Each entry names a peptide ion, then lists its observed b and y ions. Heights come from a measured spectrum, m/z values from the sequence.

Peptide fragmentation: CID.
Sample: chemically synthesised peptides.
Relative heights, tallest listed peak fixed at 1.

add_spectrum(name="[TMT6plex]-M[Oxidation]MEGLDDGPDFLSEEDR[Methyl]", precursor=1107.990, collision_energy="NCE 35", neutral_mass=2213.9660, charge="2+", MZ=[1911.819,1838.775,1782.776,1707.734,1578.692,1566.702,1521.670,1453.618,1408.586,1306.549,1293.559,1178.532,1121.511,1094.470,1037.448,1024.458,922.421,909.431,807.394,762.363,694.310,649.279,637.289,433.204,377.206], height=[0.02,0.02,0.01,0.01,0.10,0.02,0.01,0.02,0.05,0.14,0.30,1.00,0.03,0.01,0.51,0.02,0.17,0.35,0.03,0.03,0.01,0.03,0.04,0.02,0.01], ion=["b15+","y16+","b14+","y15+","y14+","b12+","y13+","b11+","y12+","b10+","y11+","y10+","y9+","b8+","b7+","y8+","b6+","y7+","b5+","y6+","b4+","y5+","b3+","y3+","b1+"])

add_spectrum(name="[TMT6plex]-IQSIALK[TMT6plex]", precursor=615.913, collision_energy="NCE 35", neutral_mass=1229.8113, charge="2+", MZ=[888.572,855.550,760.513,742.466,673.481,671.429,560.397,558.345,489.360,471.313,376.276,343.254], height=[1.00,0.41,0.56,0.53,0.33,0.41,0.81,0.41,0.42,0.48,0.62,0.56], ion=["y6+","b6+","y5+","b5+","y4+","b4+","y3+","b3+","y2+","b2+","y1+","b1+"])

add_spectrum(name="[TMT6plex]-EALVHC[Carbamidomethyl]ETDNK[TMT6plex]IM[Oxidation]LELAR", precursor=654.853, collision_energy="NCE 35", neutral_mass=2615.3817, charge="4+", MZ=[988.001,919.471,878.459,839.456,814.764,791.085,779.461,774.935,753.390,748.402,724.411,710.376,692.026,672.681,666.897,642.402,623.670,613.316,609.876,601.367,585.975,585.295,543.334,534.771,470.250,430.250,390.234,359.213], height=[0.12,0.82,0.12,0.41,0.12,0.12,0.18,0.35,0.18,0.12,0.12,0.06,0.06,0.12,0.35,1.00,0.41,0.06,0.06,0.12,0.29,0.18,0.41,0.24,0.12,0.12,0.24,0.12], ion=["y14++","y13++","b11++","y12++","b17+++","b16+++","b5+","y11++","b15+++","y6+","y10++","b14+++","y15+++","b13+++","y9++","b4+","b12+++","y13+++","y8++","y5+","b11+++","b8++","b3+","b7++","b6++","b2+","b5++","b1+"])

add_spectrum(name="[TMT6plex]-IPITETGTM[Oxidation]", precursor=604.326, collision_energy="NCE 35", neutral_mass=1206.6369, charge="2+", MZ=[1042.598,941.551,884.529,865.397,783.481,655.260,654.439,554.213,553.391,440.307,425.170,343.254,324.122,267.101], height=[1.00,0.34,0.66,0.59,0.87,0.45,0.26,0.33,0.55,0.02,0.64,0.66,0.31,0.19], ion=["b8+","b7+","b6+","y8+","b5+","y6+","b4+","y5+","b3+","b2+","y4+","b1+","y3+","y2+"])

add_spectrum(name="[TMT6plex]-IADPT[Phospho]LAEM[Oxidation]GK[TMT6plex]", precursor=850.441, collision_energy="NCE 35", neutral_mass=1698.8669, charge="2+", MZ=[1357.627,1324.606,1286.590,1171.563,1120.549,1074.510,991.506,920.469,893.496,807.385,780.412,709.375,580.333,537.759,529.318,433.297,414.291,376.276,343.254], height=[0.02,0.02,0.01,0.45,0.02,0.13,0.03,0.02,0.15,0.04,0.09,0.19,0.03,0.02,1.00,0.03,0.05,0.07,0.06], ion=["y10+","b10+","y9+","y8+","b8+","y7+","b7+","b6+","y6+","b5+","y5+","y4+","y3+","y7++","b3+","y2+","b2+","y1+","b1+"])

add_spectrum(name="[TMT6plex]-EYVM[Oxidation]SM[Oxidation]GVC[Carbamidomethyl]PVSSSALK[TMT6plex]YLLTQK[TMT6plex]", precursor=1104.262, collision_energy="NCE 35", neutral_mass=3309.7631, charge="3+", MZ=[1404.225,1395.254,1353.702,1345.720,1318.568,1272.203,1240.617,1158.537,1155.169,1126.658,1077.124,1059.469,1002.447,997.109,994.613,948.582,899.048,855.412,831.550,812.016,768.380,718.466,621.345,605.382,522.276,376.276], height=[0.17,0.33,0.33,0.33,0.17,0.33,0.33,0.33,0.50,0.17,1.00,0.33,0.33,1.00,0.50,0.50,0.33,0.17,0.33,0.17,0.33,0.33,0.33,0.17,0.17,0.33], ion=["b21++","y21++","b20++","y20++","b9+","y19++","b18++","b8+","y17++","y16++","y15++","b7+","b6+","y14++","y6+","y13++","y12++","b5+","y5+","y10++","b4+","y4+","b3+","y3+","b2+","y1+"])

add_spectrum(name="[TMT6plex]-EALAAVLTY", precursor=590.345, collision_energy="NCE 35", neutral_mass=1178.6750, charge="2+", MZ=[998.608,897.561,784.477,685.408,566.318,543.334,495.281,396.213,283.129,182.081], height=[0.08,0.92,1.00,0.17,0.25,0.08,0.17,0.42,0.58,0.08], ion=["b8+","b7+","b6+","b5+","y5+","b3+","y4+","y3+","y2+","y1+"])

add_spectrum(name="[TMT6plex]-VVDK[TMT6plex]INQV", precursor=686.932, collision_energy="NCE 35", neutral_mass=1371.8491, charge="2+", MZ=[1127.719,1044.625,1013.676,945.557,900.592,830.530,628.392,564.363,543.334,522.816,507.342,473.272,450.800,428.307,329.239], height=[0.05,0.20,0.05,0.12,0.03,0.43,1.00,0.46,0.48,0.02,0.22,0.04,0.12,0.06,0.11], ion=["b6+","y7+","b5+","y6+","b4+","y5+","b7++","b6++","b3+","y7++","b5++","y4+","b4++","b2+","b1+"])

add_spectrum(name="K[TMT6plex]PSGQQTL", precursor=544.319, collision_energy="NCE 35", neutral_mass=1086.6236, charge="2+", MZ=[855.489,730.373,727.430,633.320,599.371,489.267,478.772,455.318,428.248,364.219,361.208,233.150], height=[0.21,0.02,0.24,0.04,0.06,0.03,1.00,0.28,0.38,0.05,0.05,0.07], ion=["b6+","y7+","b5+","y6+","b4+","y4+","b7++","b2+","b6++","b5++","y3+","y2+"])

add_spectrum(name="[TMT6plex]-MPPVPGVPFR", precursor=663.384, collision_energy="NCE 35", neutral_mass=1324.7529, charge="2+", MZ=[1151.648,965.557,907.527,868.504,808.459,771.451,672.383,483.282,458.263,419.240,361.211,336.695], height=[0.02,1.00,0.08,0.07,0.02,0.02,0.15,0.31,0.02,0.03,0.38,0.02], ion=["b9+","y9+","b7+","y8+","b6+","y7+","y6+","y9++","b2+","y3+","b1+","y6++"])

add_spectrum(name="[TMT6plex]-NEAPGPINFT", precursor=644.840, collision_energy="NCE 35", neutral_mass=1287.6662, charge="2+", MZ=[1022.547,908.504,816.425,745.388,698.367,591.314,544.293,473.256,381.177,267.134], height=[0.09,0.23,0.08,0.81,0.06,0.06,1.00,0.09,0.06,0.03], ion=["b8+","b7+","y8+","y7+","b5+","y5+","b3+","b2+","y3+","y2+"])

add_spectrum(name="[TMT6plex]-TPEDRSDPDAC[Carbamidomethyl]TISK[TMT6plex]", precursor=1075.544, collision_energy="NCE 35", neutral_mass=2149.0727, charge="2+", MZ=[1819.869,1774.812,1687.780,1593.774,1478.747,1322.646,1313.617,1242.580,1235.614,1127.553,1120.587,1030.500,1023.534,915.473,910.438,908.507,887.909,861.912,837.470,828.441,797.391,739.877,677.440,672.340,621.794,576.392,557.313,463.308,376.276,331.218], height=[0.04,0.02,0.03,0.02,0.15,0.03,0.03,0.38,0.01,0.01,0.98,1.00,0.04,0.01,0.10,0.51,0.02,0.02,0.03,0.01,0.06,0.15,0.04,0.15,0.01,0.02,0.03,0.05,0.04,0.02], ion=["y14+","b14+","b13+","y12+","y11+","y10+","b10+","b9+","y9+","b8+","y8+","b7+","y7+","b6+","y14++","y6+","b14++","y13++","y5+","b5+","y12++","y11++","y4+","b4+","b9++","y3+","b3+","y2+","y1+","b1+"])